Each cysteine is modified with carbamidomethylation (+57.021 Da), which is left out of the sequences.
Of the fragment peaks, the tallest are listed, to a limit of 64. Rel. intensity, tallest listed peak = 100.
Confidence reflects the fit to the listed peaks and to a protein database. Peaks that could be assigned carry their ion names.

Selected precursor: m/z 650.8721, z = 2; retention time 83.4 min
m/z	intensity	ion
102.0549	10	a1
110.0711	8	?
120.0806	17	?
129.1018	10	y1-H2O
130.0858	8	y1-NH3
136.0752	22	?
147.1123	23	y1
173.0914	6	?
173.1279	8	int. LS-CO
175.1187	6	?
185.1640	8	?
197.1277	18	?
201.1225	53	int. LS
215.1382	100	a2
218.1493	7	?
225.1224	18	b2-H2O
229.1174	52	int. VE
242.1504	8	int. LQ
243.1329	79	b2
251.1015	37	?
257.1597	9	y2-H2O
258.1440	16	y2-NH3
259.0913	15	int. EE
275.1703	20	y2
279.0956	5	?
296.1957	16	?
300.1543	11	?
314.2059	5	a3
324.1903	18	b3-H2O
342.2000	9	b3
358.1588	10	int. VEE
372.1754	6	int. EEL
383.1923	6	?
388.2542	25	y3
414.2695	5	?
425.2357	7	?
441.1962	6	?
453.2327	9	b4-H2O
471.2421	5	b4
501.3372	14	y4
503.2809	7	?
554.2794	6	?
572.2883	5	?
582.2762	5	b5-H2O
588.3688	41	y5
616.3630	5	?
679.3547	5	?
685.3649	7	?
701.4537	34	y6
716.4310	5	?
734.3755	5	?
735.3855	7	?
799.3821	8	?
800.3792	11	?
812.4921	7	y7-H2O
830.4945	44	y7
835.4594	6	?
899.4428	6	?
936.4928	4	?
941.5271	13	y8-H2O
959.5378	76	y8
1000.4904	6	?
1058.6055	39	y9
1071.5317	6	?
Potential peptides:
1. ELVEELSLLQK: 99%
Monoisotopic mass: 1299.7286 Da
Precursor error: +0.8 ppm
Share of listed intensity explained: 74%
Bonds covered: 9 of 10
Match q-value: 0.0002
Source protein: J domain-containing protein (AXG93_3825s1200, A0A176W839)
Species: Marchantia polymorpha
Residues whose order the peaks leave open: E1-L2

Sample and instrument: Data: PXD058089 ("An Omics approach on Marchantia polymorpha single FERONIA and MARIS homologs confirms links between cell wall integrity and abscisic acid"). Species of origin: Marchantia polymorpha. The sample: run type: fraction series; material: thallus with rhizoids; pooled conditions: Tak-1, Tak-2, Mpfer-1, Mpmri-1; extract: strong cation exchange fractionation; fraction: SCX fraction 5. The protein sample was treated with trypsin for digestion. Instrument: Q Exactive Plus, HCD.